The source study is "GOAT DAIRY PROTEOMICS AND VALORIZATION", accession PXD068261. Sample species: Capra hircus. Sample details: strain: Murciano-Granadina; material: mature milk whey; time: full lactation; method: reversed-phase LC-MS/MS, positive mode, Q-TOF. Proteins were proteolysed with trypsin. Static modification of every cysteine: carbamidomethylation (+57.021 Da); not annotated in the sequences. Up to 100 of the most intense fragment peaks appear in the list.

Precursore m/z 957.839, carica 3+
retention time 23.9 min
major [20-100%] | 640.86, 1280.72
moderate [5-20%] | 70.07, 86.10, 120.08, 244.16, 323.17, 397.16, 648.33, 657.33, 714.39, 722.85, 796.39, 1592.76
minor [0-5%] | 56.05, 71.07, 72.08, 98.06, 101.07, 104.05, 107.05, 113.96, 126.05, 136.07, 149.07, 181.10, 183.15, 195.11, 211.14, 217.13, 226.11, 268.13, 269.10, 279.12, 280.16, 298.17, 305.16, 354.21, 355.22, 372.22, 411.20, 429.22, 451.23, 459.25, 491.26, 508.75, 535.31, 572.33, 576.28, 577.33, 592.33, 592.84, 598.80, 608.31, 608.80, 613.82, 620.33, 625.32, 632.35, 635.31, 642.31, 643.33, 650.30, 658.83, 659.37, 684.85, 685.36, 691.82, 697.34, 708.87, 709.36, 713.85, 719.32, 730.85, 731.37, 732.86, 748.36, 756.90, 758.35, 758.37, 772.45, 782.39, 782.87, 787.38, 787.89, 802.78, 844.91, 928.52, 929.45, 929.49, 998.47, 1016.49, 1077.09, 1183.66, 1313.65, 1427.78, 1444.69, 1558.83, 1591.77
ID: MHQPPQPLSPTVMFPPQSVLSLSQPK (almost certain, 99%)
PTMs: none; Chemical formula: C130H207N33O36S2; Intensity explained: 81%; Cleavages seen: 15 of 25; Measured neutral mass: 2870.495 Da; Peptide ends: one end was not made by the enzyme; Stretches of unproven order: M1-H2, P4-Q6, P7-L8, P10-V12, P16-V19, P25-K26
Peak assignments: y12^2 640.86 | y12 1280.72 | imm. P 70.07 | b13^2 722.85 | b14^2 796.39 | b12^2 657.33 | y2 244.16 | int(QPP) 323.17 | b3 397.16 | b14 M+1 1592.76 | b12-H2O^2 648.33 | imm. F 120.08 | y13^2 714.39 | imm. L/I 86.10 | imm. V 72.08 | int(PLS-H2O) 280.16 | int(PLS) 298.17 | b6 719.32 | y11 1183.66 | b14 1591.77 | b14-NH3^2 787.89 | int(PL-CO) 183.15 | b15^2 844.91 | b14-H2O^2 787.38 | imm. Q 101.07 | int(PL) 211.14 | b2 269.10 | y7 772.45 | y3 372.22 | y11^2 592.33 | y6 659.37 | imm. M 104.05 | b11-H2O^2 598.80 | b9 1016.49 | int(PTVM) 429.22 | y13 1427.78 | imm. P M+1 71.07 | b13 1444.69 | b8 929.45 | b9^2 508.75 | y3-H2O 354.21 | y4 459.25 | b12 1313.65 | b13-H2O^2 713.85 | y14 1558.83 | y20^2 1077.09 | int(MF) 279.12 | y12-NH3^2 632.35 | int(QPPQ) 451.23 | b9-H2O 998.47 | y5 572.33 | int(PTVMF) 576.28